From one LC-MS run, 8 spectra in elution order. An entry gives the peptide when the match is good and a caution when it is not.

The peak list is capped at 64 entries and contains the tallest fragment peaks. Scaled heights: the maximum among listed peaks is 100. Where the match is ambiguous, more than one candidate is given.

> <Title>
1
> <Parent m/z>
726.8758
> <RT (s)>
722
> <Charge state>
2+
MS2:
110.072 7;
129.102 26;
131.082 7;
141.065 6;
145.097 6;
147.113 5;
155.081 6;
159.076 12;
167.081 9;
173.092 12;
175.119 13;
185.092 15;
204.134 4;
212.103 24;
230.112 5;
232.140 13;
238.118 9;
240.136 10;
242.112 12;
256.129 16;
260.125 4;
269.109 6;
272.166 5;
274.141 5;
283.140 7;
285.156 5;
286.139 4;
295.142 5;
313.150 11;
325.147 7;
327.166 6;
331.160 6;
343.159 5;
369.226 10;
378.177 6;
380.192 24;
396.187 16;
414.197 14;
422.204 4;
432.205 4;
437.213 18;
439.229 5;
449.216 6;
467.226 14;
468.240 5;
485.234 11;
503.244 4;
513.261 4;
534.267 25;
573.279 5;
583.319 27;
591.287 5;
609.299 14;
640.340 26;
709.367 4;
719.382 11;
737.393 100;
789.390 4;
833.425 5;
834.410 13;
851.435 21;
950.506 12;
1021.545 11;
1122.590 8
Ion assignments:
- 129.102: y1-H2O+
- 131.082: a2+
- 141.065: b2-H2O+
- 145.097: int(AT-CO)
- 147.113: y1+
- 155.081: int(PG)
- 159.076: b2+
- 173.092: int(AT)
- 204.134: y2+
- 212.103: b3-H2O+
- 230.112: b3+
- 242.112: int(SAT-H2O)
- 256.129: int(ATT-H2O)
- 260.125: int(SAT)
- 274.141: int(ATT)
- 283.140: int(D[Dehydrated]GK)
- 285.156: int(AVN)
- 313.150: b4-H2O+
- 331.160: b4+
- 380.192: int(PD[Dehydrated]GK)
- 414.197: b5-H2O+
- 432.205: b5+
- 437.213: int(PD[Dehydrated]GKG)
- 485.234: b6-H2O+
- 503.244: b6+
- 534.267: int(PGPD[Dehydrated]GK)
- 583.319: y6+
- 640.340: y7+
- 719.382: y8-H2O+
- 737.393: y8+
- 833.425: y9-H2O+
- 834.410: y9-NH3+
- 851.435: y9+
- 950.506: y10+
- 1021.545: y11+
- 1122.590: y12+
Possible identities: {"ASATTAVNPGPD[Dehydrated]GKGK": 0.80}

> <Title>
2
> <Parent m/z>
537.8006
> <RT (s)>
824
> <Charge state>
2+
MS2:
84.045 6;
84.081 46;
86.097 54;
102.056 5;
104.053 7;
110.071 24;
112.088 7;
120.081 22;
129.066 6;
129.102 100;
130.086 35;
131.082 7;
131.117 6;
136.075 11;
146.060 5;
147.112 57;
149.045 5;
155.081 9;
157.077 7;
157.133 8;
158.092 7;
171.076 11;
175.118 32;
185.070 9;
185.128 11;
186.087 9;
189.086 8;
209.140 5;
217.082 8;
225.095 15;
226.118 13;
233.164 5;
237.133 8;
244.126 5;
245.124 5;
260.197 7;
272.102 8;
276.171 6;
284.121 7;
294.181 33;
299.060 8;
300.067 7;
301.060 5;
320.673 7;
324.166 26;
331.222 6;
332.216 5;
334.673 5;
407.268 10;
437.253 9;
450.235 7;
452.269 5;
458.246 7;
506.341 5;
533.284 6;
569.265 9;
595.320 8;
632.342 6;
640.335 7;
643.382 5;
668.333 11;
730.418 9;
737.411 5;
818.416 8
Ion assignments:
- 84.081: immonium K-NH3
- 86.097: immonium L/I
- 110.071: immonium H
- 120.081: immonium F
- 129.102: y1-H2O+
- 130.086: y1-NH3+
- 147.112: y1+
- 189.086: a2+
- 217.082: b2+
- 276.171: y2-H2O+
- 294.181: y2+
- 324.166: int(SHV)
- 334.673: b6++
- 407.268: y3+
- 437.253: int(SHVI)
- 506.341: y4+
- 569.265: b5+
- 643.382: y5+
- 668.333: b6+
- 730.418: y6+
Possible identities: {"TN[Deamidated]KSHVIFK": 0.98}
PTMs: deamidation on N2
Formula: C49H79N13O14
Bonds covered: 7 of 8
Protein match: S-arrestin (Sag, P20443)

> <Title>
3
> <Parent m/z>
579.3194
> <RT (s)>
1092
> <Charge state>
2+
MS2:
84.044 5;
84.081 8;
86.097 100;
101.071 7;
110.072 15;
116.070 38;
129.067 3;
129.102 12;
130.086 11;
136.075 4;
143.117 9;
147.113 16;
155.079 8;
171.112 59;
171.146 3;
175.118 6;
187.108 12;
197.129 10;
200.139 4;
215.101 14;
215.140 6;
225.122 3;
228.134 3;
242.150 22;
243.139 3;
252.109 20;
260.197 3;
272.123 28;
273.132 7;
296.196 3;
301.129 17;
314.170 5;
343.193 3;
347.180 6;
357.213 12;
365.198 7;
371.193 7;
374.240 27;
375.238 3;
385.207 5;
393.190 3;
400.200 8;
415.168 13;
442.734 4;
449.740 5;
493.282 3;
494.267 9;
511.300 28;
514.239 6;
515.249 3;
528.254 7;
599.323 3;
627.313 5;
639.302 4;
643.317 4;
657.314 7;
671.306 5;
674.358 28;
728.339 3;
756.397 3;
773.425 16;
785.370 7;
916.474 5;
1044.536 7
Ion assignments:
- 84.081: immonium K-NH3
- 86.097: immonium L/I
- 101.071: int(GA-CO)
- 110.072: immonium H
- 129.067: int(GA)
- 129.102: y1-H2O+
- 130.086: y1-NH3+
- 136.075: immonium Y
- 143.117: a2+
- 147.113: y1+
- 171.112: b2+
- 187.108: int(AE[Methyl]-CO)
- 200.139: int(NL-CO)
- 215.101: int(AE[Methyl])
- 228.134: int(NL)
- 242.150: b3+
- 252.109: int(HN)
- 260.197: y2+
- 272.123: int(GAE[Methyl])
- 273.132: int(YH-CO)
- 301.129: int(YH)
- 314.170: int(AE[Methyl]V)
- 357.213: y3-NH3+
- 371.193: int(GAE[Methyl]V)
- 374.240: y3+
- 385.207: b4+
- 400.200: int(VYH)
- 449.740: y7-H2O++
- 494.267: y8++
- 511.300: y4+
- 514.239: int(VYHN)
- 528.254: int(YHNL)
- 674.358: y5+
- 756.397: y6-NH3+
- 773.425: y6+
- 916.474: y7+
- 1044.536: y9+
Possible identities: {"IGAE[Methyl]VYHNLK": 0.90}
PTMs: methylation on E4
Formula: C53H84N14O15
Bonds covered: 9 of 9

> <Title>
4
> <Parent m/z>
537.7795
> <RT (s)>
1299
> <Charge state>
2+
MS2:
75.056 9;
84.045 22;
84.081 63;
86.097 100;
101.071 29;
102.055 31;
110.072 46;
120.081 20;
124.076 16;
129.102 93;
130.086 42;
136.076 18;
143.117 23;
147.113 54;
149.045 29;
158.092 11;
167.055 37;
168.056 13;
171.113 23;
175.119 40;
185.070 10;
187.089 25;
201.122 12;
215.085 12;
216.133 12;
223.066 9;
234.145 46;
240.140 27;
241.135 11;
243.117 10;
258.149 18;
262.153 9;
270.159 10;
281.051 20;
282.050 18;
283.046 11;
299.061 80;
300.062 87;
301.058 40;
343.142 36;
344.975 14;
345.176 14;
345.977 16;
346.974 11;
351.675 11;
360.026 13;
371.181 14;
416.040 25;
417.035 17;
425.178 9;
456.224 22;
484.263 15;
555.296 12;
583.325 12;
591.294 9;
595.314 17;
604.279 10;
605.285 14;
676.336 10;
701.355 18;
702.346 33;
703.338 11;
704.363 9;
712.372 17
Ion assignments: none made
Possible identities: no confident match

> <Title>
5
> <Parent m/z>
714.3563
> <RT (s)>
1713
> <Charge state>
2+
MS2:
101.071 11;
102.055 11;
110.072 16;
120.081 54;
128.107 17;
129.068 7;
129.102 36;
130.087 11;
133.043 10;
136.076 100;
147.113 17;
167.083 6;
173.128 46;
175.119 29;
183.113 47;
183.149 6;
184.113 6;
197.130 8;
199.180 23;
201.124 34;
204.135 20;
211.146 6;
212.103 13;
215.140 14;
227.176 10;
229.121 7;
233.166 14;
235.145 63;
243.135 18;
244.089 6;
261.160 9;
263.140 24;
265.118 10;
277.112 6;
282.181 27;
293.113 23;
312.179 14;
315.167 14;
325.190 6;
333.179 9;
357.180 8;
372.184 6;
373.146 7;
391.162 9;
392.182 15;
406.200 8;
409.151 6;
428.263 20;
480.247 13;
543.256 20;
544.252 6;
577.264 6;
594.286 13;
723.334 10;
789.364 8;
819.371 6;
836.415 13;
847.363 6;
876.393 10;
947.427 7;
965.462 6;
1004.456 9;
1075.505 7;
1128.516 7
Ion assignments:
- 102.055: immonium E
- 120.081: immonium F
- 129.102: y1-H2O+
- 130.087: y1-NH3+
- 136.076: immonium Y
- 147.113: y1+
- 173.128: a2+
- 183.113: b2-H2O+
- 201.124: b2+
- 204.135: y2+
- 215.140: int(EL-CO)
- 235.145: int(VY-CO)
- 243.135: int(EL)
- 263.140: int(VY)
- 265.118: int(YE-CO)
- 282.181: b3-H2O+
- 293.113: int(YE)
- 315.167: y3-H2O+
- 333.179: y3+
- 357.180: int(LEN)
- 391.162: int(ENF)
- 392.182: int(VYE)
- 406.200: int(YEL)
- 480.247: y4+
- 577.264: y5-NH3+
- 594.286: y5+
- 723.334: y6+
- 836.415: y7+
- 965.462: y8+
- 1128.516: y9+
Possible identities: {"VTVYELENFQ[Deamidated]GK": 0.99}
PTMs: deamidation on Q10
Formula: C65H98N14O22
Bonds covered: 10 of 11
Protein match: Beta-crystallin B3 (Crybb3, Q9JJU9)

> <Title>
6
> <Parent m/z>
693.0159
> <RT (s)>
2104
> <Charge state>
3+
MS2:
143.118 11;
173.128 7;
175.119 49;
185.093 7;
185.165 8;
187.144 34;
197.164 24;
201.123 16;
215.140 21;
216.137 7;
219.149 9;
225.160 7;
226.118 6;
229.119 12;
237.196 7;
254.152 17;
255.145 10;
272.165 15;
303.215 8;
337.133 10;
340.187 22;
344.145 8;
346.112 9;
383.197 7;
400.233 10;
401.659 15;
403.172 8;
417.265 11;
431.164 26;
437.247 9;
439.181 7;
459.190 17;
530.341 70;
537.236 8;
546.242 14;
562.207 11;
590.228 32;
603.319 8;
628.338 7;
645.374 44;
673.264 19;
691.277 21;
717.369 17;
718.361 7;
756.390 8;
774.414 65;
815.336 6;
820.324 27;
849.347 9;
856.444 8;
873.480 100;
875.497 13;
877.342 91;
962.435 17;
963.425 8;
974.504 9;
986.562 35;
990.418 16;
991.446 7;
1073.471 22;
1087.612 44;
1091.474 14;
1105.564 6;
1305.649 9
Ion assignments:
- 175.119: y1+
- 185.093: b2-CH4SO+
- 187.144: int(IT-CO)
- 201.123: int(VE-CO)
- 215.140: int(IT)
- 229.119: int(VE)
- 303.215: y2+
- 344.145: int(VED)
- 346.112: b3+
- 400.233: y3-NH3+
- 437.247: y7++
- 459.190: b4+
- 530.341: y4+
- 590.228: b5+
- 628.338: y5-NH3+
- 645.374: y5+
- 673.264: b6-H2O+
- 691.277: b6+
- 756.390: y6-H2O+
- 774.414: y6+
- 820.324: b7+
- 849.347: a8+
- 856.444: y7-NH3+
- 873.480: y7+
- 877.342: b8+
- 962.435: a9+
- 986.562: y8+
- 990.418: b9+
- 1073.471: b10-H2O+
- 1087.612: y9+
- 1091.474: b10+
Possible identities: {"M[Oxidation]TD[Dehydrated]IMTEGITIVEDINKR": 0.55, "M[Oxidation]T[Dehydrated]DIMTEGITIVEDINKR": 0.30}
Protein match: Syntaxin-binding protein 1 (Stxbp1, O08599)

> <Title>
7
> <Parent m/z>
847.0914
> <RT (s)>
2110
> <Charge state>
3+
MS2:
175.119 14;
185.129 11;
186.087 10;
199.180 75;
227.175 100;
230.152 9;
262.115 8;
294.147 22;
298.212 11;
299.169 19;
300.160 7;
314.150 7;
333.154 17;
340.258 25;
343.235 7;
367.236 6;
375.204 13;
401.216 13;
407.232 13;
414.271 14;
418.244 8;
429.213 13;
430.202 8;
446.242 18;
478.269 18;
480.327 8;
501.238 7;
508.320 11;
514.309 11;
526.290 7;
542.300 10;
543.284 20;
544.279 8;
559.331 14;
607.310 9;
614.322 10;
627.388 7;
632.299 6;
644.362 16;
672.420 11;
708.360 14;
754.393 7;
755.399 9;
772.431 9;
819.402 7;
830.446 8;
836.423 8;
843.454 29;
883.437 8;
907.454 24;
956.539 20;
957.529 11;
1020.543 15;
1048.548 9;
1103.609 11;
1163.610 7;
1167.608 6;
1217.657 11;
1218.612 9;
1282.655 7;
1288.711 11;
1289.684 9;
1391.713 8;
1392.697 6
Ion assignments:
- 175.119: y1+
- 429.213: b4-H2O+
- 632.299: b12++
- 883.437: b9+
- 1048.548: y8+
- 1163.610: y9+
- 1391.713: y11+
Possible identities: {"M[Oxidation]VISNPAAT[Dehydrated]HQDIDFLIEEIER": 0.25, "M[Oxidation]VIS[Dehydrated]NPAATHQDIDFLIEEIER": 0.10}

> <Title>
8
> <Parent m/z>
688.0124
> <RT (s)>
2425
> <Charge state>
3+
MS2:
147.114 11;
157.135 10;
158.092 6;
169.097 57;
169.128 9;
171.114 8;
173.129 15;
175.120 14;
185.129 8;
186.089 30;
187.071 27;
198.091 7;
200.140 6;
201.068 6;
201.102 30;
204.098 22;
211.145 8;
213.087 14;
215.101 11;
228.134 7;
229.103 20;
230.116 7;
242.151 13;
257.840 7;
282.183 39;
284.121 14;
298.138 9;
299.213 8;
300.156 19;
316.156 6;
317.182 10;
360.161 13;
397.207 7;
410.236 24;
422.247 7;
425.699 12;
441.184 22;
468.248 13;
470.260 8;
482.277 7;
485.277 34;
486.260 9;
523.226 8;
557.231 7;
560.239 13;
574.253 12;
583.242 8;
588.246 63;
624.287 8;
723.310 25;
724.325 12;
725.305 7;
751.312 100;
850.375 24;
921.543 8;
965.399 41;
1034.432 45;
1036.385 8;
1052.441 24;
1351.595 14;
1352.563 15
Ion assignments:
- 157.135: int(IA-CO)
- 169.097: int(PA)
- 185.129: int(IA)
- 186.089: y2-H2O+
- 187.071: y2-NH3+
- 204.098: y2+
- 211.145: int(LP)
- 215.101: int(VD)
- 229.103: b2-H2O+
- 242.151: int(LQ)
- 282.183: int(LPA)
- 300.156: y3-NH3+
- 317.182: y3+
- 441.184: b4+
- 468.248: y5-NH3+
- 485.277: y5+
- 588.246: b5+
- 751.312: b6+
- 850.375: b7+
- 965.399: b8+
- 1034.432: b9-H2O+
- 1052.441: b9+
- 1351.595: b12+
Possible identities: {"M[Oxidation]VPD[Dehydrated]FYVDSIADLLPALQG": 0.75}

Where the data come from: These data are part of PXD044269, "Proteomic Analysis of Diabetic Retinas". Species: Mus musculus. The study asks how diabetes changes the retinal proteome and O-glycoproteome in mice. Retinas from streptozotocin-induced diabetic and vehicle-treated control mice were taken 12 weeks after injection and analysed by global GeLC-MS/MS proteomics, with a separate O-glycan enriched workflow. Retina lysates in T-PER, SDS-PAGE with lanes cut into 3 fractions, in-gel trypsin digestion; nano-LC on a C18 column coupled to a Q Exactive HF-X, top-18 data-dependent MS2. Sample details: strain: C57BL/6J; material: retina; extract: global proteome (no glycan enrichment). Protein digestion was performed with trypsin. Ions fragmented via HCD.